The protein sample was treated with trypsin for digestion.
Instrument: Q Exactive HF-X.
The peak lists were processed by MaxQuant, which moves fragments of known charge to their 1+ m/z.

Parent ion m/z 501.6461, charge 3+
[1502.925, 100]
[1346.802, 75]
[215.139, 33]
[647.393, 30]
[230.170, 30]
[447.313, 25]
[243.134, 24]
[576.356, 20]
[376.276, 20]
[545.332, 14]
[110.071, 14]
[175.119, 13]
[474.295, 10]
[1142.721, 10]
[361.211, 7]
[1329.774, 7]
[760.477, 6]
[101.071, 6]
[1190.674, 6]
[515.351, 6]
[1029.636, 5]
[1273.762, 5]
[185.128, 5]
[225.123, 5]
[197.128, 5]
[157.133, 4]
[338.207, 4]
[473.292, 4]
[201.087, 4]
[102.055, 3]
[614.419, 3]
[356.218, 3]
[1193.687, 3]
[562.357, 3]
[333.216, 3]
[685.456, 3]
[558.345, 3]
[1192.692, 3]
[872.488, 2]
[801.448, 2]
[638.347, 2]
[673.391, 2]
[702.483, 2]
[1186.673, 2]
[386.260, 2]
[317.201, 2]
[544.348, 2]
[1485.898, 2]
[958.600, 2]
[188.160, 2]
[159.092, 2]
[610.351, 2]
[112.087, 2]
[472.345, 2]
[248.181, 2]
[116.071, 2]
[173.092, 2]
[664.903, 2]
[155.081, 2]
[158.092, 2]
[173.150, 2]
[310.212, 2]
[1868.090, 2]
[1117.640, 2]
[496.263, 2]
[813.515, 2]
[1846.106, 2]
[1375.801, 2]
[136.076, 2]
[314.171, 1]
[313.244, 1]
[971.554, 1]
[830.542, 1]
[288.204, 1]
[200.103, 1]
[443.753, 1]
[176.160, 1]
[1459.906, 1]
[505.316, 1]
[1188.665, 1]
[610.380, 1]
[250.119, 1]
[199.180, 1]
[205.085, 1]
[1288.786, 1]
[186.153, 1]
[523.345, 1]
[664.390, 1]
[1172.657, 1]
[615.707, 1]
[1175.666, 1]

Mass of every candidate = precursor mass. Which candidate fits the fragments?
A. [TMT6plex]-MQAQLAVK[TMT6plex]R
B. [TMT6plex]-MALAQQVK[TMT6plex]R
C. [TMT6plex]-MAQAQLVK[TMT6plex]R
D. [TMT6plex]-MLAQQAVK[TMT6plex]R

D.

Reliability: 0.99
Annotated peaks:
* 101.071 = immonium Q
* 112.087 = immonium R-NH3
* 158.092 = y1-NH3
* 175.119 = y1
* 230.170 = cleaved tag
* 333.216 = a1
* 361.211 = b1
* 474.295 = b2
* 515.351 = y2-NH3
* 545.332 = b3
* 614.419 = y3-NH3
* 673.391 = b4
* 685.456 = y4-NH3
* 702.483 = y4
* 801.448 = b5
* 813.515 = y5-NH3
* 830.542 = y5
* 872.488 = b6
* 958.600 = y6
* 971.554 = b7
* 1029.636 = y7
* 1142.721 = y8
* 1502.925 = precursor